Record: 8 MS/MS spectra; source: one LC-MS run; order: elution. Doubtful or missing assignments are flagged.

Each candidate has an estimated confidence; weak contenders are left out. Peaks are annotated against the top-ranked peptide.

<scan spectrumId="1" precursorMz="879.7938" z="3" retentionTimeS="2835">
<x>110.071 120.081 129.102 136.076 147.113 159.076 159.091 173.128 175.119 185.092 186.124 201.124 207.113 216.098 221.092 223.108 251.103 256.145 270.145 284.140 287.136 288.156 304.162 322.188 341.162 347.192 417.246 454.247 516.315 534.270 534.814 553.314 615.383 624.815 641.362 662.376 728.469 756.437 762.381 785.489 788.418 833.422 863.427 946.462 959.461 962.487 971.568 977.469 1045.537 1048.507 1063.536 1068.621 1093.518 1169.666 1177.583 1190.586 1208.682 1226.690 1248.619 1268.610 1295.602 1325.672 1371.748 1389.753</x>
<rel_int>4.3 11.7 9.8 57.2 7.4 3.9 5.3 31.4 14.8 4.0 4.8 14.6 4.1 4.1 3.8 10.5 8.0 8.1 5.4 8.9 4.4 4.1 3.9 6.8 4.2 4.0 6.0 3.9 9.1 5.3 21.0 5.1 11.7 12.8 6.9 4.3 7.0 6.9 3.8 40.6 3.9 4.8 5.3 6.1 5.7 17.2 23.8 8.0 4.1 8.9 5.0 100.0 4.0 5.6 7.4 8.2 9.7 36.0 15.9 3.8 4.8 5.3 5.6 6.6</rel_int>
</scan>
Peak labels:
m/z 120.081: imm. F
m/z 136.076: imm. Y
m/z 159.076: GT internal
m/z 159.091: imm. W
m/z 173.128: a2
m/z 175.119: y1
m/z 201.124: b2
m/z 216.098: TN internal
m/z 221.092: YG internal
m/z 256.145: PW-CO internal
m/z 270.145: b3-H2O
m/z 284.140: PW internal
m/z 287.136: y2-NH3
m/z 288.156: b3
m/z 304.162: y2
m/z 341.162: PWG internal
m/z 417.246: y3
m/z 454.247: PWGL internal
m/z 516.315: y4
m/z 534.814: y9²⁺
m/z 553.314: PWGLV internal
m/z 615.383: y5
m/z 624.815: b12²⁺
m/z 728.469: y6
m/z 785.489: y7
m/z 863.427: b8
m/z 962.487: b9
m/z 971.568: y8
m/z 1045.537: b10-H2O
m/z 1063.536: b10
m/z 1068.621: y9
m/z 1169.666: y10
m/z 1177.583: b11
m/z 1208.682: y11-H2O
m/z 1226.690: y11
m/z 1248.619: b12
m/z 1371.748: y12-H2O
m/z 1389.753: y12
Likeliest peptide: TVSFEK[+57.0215]GGVTNAYGTPWGLVVLER
Assignment confidence: leaning
Observed mass: 2636.360 Da

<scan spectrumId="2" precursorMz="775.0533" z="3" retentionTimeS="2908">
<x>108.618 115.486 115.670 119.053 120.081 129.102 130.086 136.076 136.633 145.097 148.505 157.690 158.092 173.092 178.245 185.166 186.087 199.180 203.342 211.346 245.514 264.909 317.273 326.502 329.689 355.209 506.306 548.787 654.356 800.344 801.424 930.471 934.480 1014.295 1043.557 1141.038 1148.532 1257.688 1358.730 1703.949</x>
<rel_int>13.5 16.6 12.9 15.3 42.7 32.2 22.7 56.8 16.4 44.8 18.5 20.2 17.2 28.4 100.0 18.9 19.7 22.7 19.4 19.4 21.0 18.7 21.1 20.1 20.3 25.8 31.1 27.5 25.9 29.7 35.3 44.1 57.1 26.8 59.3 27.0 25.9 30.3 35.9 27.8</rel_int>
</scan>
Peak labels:
m/z 120.081: imm. F
m/z 129.102: y1-H2O
m/z 130.086: y1-NH3
m/z 145.097: a2
m/z 173.092: b2
m/z 355.209: y3
m/z 654.356: y6
m/z 800.344: b8-H2O
m/z 801.424: y7
m/z 930.471: y8
m/z 1043.557: y9
m/z 1257.688: y11
m/z 1358.730: y12
Likeliest peptide: TANAETETFTTILQ[+0.9840]FDAIHAK
Assignment confidence: fairly confident
Mods: deamidation on Q14 | Organism: Prevotella intermedia | Observed mass: 2322.138 Da

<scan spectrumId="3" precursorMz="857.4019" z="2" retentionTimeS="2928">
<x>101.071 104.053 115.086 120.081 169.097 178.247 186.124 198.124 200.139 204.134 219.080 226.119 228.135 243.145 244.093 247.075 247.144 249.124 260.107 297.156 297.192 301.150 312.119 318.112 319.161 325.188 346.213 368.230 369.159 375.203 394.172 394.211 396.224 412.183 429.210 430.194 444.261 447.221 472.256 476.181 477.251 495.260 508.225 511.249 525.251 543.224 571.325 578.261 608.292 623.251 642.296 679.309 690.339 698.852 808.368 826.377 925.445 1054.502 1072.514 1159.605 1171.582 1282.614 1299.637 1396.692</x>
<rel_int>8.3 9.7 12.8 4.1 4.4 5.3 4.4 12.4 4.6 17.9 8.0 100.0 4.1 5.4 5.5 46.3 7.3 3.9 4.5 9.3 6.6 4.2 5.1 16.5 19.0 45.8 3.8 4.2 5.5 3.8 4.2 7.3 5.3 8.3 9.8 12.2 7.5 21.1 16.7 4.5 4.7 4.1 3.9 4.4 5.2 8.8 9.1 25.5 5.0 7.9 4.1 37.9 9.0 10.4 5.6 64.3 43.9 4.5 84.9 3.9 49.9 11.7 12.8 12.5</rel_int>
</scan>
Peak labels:
m/z 101.071: imm. Q
m/z 104.053: imm. M
m/z 120.081: imm. F
m/z 169.097: AP internal
m/z 186.124: y2-H2O
m/z 198.124: PQ-CO internal
m/z 200.139: QV-CO internal
m/z 204.134: y2
m/z 219.080: a2
m/z 226.119: PQ internal
m/z 228.135: QV internal
m/z 244.093: QN[+0.9840] internal
m/z 247.075: b2
m/z 247.144: VF internal
m/z 249.124: FT internal
m/z 260.107: MQ internal
m/z 297.156: APQ internal
m/z 301.150: y3-H2O
m/z 318.112: b3
m/z 319.161: y3
m/z 325.188: PQV internal
m/z 346.213: VFV internal
m/z 375.203: QVF internal
m/z 394.211: FVF internal
m/z 396.224: APQV internal
m/z 412.183: DAPQ internal
m/z 429.210: y4-H2O
m/z 430.194: y4-NH3
m/z 447.221: y4
m/z 472.256: PQVF internal
m/z 476.181: TMQN[+0.9840] internal
m/z 495.260: FVFT internal
m/z 508.225: FTMQ internal
m/z 543.224: b5
m/z 571.325: PQVFV internal
m/z 578.261: y5
m/z 642.296: b6
m/z 679.309: y6
m/z 690.339: y12-NH3²⁺
m/z 698.852: y12²⁺
m/z 808.368: y7-H2O
m/z 826.377: y7
m/z 925.445: y8
m/z 1054.502: y9-H2O
m/z 1072.514: y9
m/z 1171.582: y10
m/z 1282.614: y11-NH3
m/z 1299.637: y11
m/z 1396.692: y12
Likeliest peptide: MDAPQVFVFTMQN[+0.9840]GK
Assignment confidence: confident
Mods: deamidation on N13 | Observed mass: 1712.789 Da

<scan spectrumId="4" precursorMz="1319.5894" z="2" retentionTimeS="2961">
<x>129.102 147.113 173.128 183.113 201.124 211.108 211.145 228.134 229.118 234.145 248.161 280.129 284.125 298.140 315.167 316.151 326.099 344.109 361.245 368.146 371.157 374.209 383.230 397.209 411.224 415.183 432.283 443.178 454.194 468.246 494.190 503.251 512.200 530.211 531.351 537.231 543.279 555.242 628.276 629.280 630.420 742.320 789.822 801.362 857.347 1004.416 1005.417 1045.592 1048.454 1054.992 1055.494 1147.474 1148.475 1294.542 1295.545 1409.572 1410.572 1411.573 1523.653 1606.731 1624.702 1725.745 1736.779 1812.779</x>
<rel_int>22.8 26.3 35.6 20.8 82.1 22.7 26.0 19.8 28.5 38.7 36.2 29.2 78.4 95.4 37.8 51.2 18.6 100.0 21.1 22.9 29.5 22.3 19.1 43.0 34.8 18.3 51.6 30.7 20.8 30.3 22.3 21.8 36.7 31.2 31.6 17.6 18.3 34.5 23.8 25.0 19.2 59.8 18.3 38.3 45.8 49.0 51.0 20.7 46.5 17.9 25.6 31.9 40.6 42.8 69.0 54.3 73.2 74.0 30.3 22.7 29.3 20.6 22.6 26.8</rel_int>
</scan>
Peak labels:
m/z 129.102: y1-H2O
m/z 147.113: y1
m/z 248.161: y2
m/z 326.099: b3-H2O
m/z 344.109: b3
m/z 361.245: y3
m/z 374.209: PLY internal
m/z 415.183: a4
m/z 432.283: y4
m/z 443.178: b4
m/z 503.251: PLYE internal
m/z 512.200: b5-H2O
m/z 530.211: b5
m/z 531.351: y5
m/z 630.420: y6
m/z 1045.592: y9
m/z 1054.992: y18²⁺
m/z 1055.494: y18²⁺ 13C
m/z 1606.731: y14
Likeliest peptide: [+42.0106]-EGDVSPLYEC[+57.0215]GDNDHFMVVALTK
Assignment confidence: leaning
Observed mass: 2637.164 Da

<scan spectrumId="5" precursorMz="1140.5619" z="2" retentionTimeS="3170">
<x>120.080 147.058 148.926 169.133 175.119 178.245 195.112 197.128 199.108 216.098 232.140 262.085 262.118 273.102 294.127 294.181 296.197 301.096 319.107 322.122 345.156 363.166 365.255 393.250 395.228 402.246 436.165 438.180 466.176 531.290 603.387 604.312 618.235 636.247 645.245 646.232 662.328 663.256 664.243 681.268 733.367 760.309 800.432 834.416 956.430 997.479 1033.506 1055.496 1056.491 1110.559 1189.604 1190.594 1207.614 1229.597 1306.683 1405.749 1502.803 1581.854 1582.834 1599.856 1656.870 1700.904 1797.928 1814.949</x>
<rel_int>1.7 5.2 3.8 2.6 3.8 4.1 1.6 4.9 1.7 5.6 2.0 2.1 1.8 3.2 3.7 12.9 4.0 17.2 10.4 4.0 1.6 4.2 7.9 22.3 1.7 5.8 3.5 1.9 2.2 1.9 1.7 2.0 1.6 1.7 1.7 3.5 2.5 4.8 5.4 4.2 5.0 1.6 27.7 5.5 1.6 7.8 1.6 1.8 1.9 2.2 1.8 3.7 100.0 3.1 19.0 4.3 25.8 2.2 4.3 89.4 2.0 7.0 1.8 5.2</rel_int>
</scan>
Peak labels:
m/z 120.080: imm. F
m/z 169.133: PV-CO internal
m/z 175.119: y1
m/z 195.112: PP internal
m/z 197.128: PV internal
m/z 199.108: TP internal
m/z 216.098: NT internal
m/z 262.118: FN internal
m/z 294.181: PPV internal
m/z 296.197: PVV internal
m/z 301.096: b3-H2O
m/z 319.107: b3
m/z 345.156: FNT-H2O internal
m/z 363.166: FNT internal
m/z 393.250: PPVV internal
m/z 395.228: TPPV internal
m/z 402.246: y3
m/z 438.180: a4
m/z 466.176: b4
m/z 531.290: y4
m/z 603.387: PPVVPI internal
m/z 604.312: y10²⁺
m/z 662.328: y5
m/z 663.256: b6-H2O
m/z 664.243: b6-NH3
m/z 681.268: b6
m/z 733.367: y6
m/z 760.309: b7-H2O
m/z 800.432: y14²⁺
m/z 834.416: y7
m/z 956.430: b9-H2O
m/z 997.479: y8
m/z 1055.496: b10-H2O
m/z 1056.491: b10-NH3
m/z 1110.559: y9
m/z 1189.604: y10-H2O
m/z 1190.594: y10-NH3
m/z 1207.614: y10
m/z 1306.683: y11
m/z 1405.749: y12
m/z 1502.803: y13
m/z 1581.854: y14-H2O
m/z 1582.834: y14-NH3
m/z 1599.856: y14
m/z 1700.904: y15
m/z 1797.928: y16-NH3
m/z 1814.949: y16
Likeliest peptide: [+43.0058]-GSMFNTPPVVPIYTAMENLR
Assignment confidence: tentative
Observed mass: 2279.109 Da

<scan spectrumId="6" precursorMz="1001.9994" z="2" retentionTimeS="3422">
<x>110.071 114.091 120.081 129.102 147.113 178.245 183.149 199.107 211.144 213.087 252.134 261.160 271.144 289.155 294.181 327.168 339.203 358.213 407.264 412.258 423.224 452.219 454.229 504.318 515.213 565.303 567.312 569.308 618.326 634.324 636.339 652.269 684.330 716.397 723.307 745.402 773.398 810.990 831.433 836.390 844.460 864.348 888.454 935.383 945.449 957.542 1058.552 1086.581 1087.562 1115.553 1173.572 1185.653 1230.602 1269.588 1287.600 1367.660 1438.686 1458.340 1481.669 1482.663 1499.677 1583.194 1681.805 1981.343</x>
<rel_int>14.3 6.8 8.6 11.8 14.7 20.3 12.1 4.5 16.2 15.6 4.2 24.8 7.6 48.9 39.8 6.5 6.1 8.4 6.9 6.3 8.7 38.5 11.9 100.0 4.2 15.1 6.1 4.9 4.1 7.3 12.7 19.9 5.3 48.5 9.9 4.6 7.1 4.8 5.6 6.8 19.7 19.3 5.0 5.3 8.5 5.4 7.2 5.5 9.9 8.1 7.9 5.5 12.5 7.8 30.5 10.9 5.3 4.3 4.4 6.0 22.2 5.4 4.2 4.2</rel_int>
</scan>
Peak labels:
m/z 110.071: imm. H
m/z 114.091: a1
m/z 120.081: imm. F
m/z 129.102: y1-H2O
m/z 147.113: y1
m/z 183.149: PL-CO internal
m/z 211.144: PL internal
m/z 213.087: DP internal
m/z 261.160: a2
m/z 271.144: b2-H2O
m/z 289.155: b2
m/z 294.181: y2
m/z 358.213: PLF internal
m/z 407.264: y3
m/z 423.224: PDPL internal
m/z 452.219: b3
m/z 504.318: y4
m/z 565.303: b4
m/z 618.326: b5-H2O
m/z 636.339: b5
m/z 684.330: y13²⁺
m/z 716.397: y6
m/z 745.402: a6
m/z 773.398: b6
m/z 888.454: y8
m/z 945.449: b8
m/z 1058.552: y10
m/z 1087.562: a10
m/z 1115.553: b10
m/z 1173.572: y11
m/z 1230.602: y12
m/z 1269.588: b12-H2O
m/z 1287.600: b12
m/z 1367.660: y13
m/z 1438.686: y14
m/z 1481.669: b14-H2O
m/z 1482.663: b14-H2O 13C
m/z 1499.677: b14
Likeliest peptide: [+42.0106]-VFYLAHGDGLGDPDPLFK
Assignment confidence: fairly confident
Mods: acetylation on the N-terminus | Observed mass: 2001.984 Da

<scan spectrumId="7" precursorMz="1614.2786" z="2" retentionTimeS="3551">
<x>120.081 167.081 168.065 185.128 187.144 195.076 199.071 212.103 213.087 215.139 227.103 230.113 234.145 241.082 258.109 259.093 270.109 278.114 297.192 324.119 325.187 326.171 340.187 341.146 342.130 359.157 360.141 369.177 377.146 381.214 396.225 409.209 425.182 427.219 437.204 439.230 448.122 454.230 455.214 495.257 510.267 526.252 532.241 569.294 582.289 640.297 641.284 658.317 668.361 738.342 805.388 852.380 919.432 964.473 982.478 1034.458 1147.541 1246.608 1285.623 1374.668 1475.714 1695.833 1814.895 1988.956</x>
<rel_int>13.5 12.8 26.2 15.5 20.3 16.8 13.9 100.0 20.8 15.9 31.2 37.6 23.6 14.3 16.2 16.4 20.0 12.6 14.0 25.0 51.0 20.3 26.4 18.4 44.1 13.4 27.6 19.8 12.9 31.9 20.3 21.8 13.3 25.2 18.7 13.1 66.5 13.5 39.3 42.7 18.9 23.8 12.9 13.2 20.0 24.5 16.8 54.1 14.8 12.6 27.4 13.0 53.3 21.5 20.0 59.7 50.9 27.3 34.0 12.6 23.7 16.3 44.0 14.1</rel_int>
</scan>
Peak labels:
m/z 120.081: imm. F
m/z 185.128: IA internal
m/z 187.144: TI-CO internal
m/z 212.103: PN internal
m/z 213.087: N[+0.9840]P internal
m/z 215.139: TI internal
m/z 227.103: PE internal
m/z 230.113: a2
m/z 234.145: y2
m/z 241.082: b2-NH3
m/z 258.109: b2
m/z 278.114: YN internal
m/z 325.187: PNI internal
m/z 340.187: PEL internal
m/z 341.146: b3-H2O
m/z 342.130: b3-NH3
m/z 359.157: b3
m/z 377.146: DNF internal
m/z 381.214: y3
m/z 396.225: PNIA internal
m/z 425.182: NFY internal
m/z 427.219: SPEL internal
m/z 454.230: b4-H2O
m/z 455.214: b4-NH3
m/z 495.257: y4
m/z 526.252: b5-NH3
m/z 569.294: PELTQ internal
m/z 582.289: PNIAGE internal
m/z 640.297: b6-H2O
m/z 641.284: b6-NH3
m/z 668.361: PELTQV internal
m/z 805.388: y6
m/z 852.380: b8-NH3
m/z 919.432: y7
m/z 964.473: b9-H2O
m/z 982.478: b9
m/z 1034.458: y8
m/z 1147.541: y9
m/z 1246.608: y10
m/z 1285.623: y23²⁺
m/z 1374.668: y11
m/z 1475.714: y12
m/z 1814.895: y15
m/z 1988.956: y17
Likeliest peptide: QETIAN[+0.9840]PNIAGESSPELTQVIDNFYNFSK
Assignment confidence: leaning
Other contenders: QETIANPNIAGESSPELTQVIDNFYNFSK via the M+1 peak - doubtful
Observed mass: 3226.543 Da

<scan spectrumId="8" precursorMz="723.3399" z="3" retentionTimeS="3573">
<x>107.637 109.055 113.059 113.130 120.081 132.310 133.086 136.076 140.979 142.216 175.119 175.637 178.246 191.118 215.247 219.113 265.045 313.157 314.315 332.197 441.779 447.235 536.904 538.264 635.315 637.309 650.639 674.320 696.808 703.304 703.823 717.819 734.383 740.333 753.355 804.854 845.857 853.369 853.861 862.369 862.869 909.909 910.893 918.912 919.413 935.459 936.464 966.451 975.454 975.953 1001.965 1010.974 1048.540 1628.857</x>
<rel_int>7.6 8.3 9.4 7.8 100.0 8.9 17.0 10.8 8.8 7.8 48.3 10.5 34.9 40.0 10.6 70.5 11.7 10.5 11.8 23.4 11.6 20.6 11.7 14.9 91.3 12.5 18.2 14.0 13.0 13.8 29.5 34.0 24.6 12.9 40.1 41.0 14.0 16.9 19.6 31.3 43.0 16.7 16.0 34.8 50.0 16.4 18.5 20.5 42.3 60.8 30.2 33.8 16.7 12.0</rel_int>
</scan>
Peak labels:
m/z 120.081: imm. F
m/z 136.076: imm. Y
m/z 175.119: y1
m/z 191.118: a2
m/z 219.113: b2
m/z 332.197: b3
m/z 538.264: y4
m/z 635.315: y5
m/z 650.639: y16³⁺
m/z 674.320: y17³⁺
m/z 734.383: y6
m/z 804.854: y13²⁺
m/z 853.369: y14-H2O²⁺
m/z 853.861: y14-NH3²⁺
m/z 862.369: y14²⁺
m/z 862.869: y14²⁺ 13C
m/z 909.909: y15-H2O²⁺
m/z 918.912: y15²⁺
m/z 919.413: y15²⁺ 13C
m/z 935.459: y8
m/z 936.464: y8 13C
m/z 966.451: y16-H2O²⁺
m/z 975.454: y16²⁺
m/z 975.953: y16²⁺ 13C
m/z 1001.965: y17-H2O²⁺
m/z 1010.974: y17²⁺
m/z 1048.540: y9
Likeliest peptide: FALLDMEYVLSNVPAYER + a calcium ion in place of two protons (+37.947 Da) (site open)
Assignment confidence: fairly confident
Observed mass: 2166.998 Da

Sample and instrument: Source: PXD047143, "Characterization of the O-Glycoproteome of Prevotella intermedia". The biological material was derived from Prevotella intermedia ATCC 25611 = DSM 20706. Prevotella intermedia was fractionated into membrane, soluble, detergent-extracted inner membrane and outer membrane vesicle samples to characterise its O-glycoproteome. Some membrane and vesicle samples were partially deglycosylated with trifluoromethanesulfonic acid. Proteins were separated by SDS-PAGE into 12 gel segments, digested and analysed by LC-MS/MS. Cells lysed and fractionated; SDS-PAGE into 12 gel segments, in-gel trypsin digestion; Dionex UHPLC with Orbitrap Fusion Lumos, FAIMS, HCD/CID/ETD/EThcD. Experimental condition: strain: ATCC 25611. The protease here was trypsin. Source instrument: Orbitrap Fusion Lumos.